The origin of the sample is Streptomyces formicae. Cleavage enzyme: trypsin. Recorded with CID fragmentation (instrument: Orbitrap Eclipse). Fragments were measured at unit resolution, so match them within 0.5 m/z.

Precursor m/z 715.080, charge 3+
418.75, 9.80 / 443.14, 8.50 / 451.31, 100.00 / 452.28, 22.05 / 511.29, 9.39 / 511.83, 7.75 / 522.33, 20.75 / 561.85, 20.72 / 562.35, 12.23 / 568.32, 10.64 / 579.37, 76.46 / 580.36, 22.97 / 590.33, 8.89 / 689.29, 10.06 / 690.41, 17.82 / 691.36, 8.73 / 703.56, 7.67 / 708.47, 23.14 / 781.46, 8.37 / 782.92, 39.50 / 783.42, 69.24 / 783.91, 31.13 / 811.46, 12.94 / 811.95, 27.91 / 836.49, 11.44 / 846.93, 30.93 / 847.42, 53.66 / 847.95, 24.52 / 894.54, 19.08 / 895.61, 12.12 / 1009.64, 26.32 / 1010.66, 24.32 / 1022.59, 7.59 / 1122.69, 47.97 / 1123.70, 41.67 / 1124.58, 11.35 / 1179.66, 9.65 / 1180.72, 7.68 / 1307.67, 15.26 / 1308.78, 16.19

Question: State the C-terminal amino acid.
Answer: Residue: lysine (K).

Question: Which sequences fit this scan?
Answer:
1. (+304.21)-ILSYLDIGQQEGAK(+304.21), 0.99

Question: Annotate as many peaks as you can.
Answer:
mz,ion
451.31,y1
522.33,y2
579.37,y3
708.47,y4
836.49,y5
418.75,y5(2+)
511.29,y7(2+)
568.32,y8(2+)
781.46,b4
894.54,b5
1009.64,b6
1122.69,b7
561.85,b7(2+)
1179.66,b8
1307.67,b9
783.42,b11(2+)
811.46,b12(2+)
847.42,b13(2+)
690.41,y4-H2O
590.33,b8(2+) or a3
452.28,y1 13C
580.36,y3 13C
895.61,b5 13C
1123.70,b7 13C
1180.72,b8 13C

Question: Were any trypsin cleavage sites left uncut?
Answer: Count: 0.

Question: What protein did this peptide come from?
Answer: Aldehyde dehydrogenase (KY5_0560, A0A291Q245), residues 353 to 366 (other genes whose proteins hold it: 1).